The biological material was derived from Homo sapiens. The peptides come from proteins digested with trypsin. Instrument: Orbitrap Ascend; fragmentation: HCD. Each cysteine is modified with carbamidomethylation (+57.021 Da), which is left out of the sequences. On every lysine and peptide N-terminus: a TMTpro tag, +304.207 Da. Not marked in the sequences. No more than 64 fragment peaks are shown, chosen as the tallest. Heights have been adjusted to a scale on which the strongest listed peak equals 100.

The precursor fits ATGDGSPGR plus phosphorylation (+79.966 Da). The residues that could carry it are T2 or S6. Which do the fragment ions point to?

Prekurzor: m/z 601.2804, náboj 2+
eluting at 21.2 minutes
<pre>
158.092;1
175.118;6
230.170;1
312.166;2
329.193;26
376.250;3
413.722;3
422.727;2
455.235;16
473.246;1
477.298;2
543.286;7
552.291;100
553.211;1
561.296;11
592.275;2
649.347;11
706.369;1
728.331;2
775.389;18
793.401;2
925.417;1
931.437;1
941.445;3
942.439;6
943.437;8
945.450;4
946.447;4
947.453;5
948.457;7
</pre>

Result: site S6, ATGDGS[Phospho]PGR. b2 at 477.298, b4 at 649.347 and b5 at 706.369: consistent with S6, not with T2.

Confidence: 99%
Labelled peaks:
  175.118 y1
  329.193 y3
  553.211 y5
  376.250 b1
  477.298 b2
  649.347 b4
  706.369 b5
  158.092 y1-NH3
  312.166 y3-NH3
  455.235 y5-H3PO4
  728.331 y8-H3PO4
  775.389 b6-H3PO4
  552.291 precursor-H3PO4 2+
  592.275 precursor-H2O 2+